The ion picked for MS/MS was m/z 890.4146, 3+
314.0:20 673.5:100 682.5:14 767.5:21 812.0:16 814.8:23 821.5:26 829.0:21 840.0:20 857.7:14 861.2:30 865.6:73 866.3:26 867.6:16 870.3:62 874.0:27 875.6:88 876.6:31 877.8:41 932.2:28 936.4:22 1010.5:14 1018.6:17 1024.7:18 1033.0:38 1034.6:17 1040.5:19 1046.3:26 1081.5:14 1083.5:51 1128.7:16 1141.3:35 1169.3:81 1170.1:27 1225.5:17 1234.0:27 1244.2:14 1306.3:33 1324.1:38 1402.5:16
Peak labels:
m/z 821.5: y7
m/z 936.4: y8
m/z 673.5: y12^2+
m/z 767.5: y14^2+
m/z 875.6: y16^2+
m/z 932.2: y17^2+
m/z 1033.0: y19^2+
m/z 1083.5: y20^2+
m/z 1141.3: y21^2+
m/z 1169.3: y22^2+
m/z 1234.0: y23^2+
m/z 867.6: b17^2+
m/z 1081.5: b21^2+
m/z 314.0: b3-H2O
m/z 1225.5: y23-NH3^2+ or y23-H2O^2+
Call: DSEGDTDSISEGMPAKLDVVNAYQK
Confidence: firm
Next best: n/a
Mods: none
Explained intensity: 47%
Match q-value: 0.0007
Protein: Beta-gamma crystallin domain containing 3 (Crybg3, A0A338P6N4)
Residues: 1729-1753
Neutral mass: 2668.222 Da

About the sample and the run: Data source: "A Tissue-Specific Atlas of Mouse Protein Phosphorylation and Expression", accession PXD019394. The sample was prepared from Mus musculus. The sample: run type: fraction series; material: testis; extract: phosphopeptides, SCX-IMAC enrichment; fraction: 9. Proteolysis was carried out with trypsin. The mass spectrometer used was LTQ Orbitrap, with CID as the fragmentation method. Fragments were measured at unit resolution, so match them within 0.5 m/z.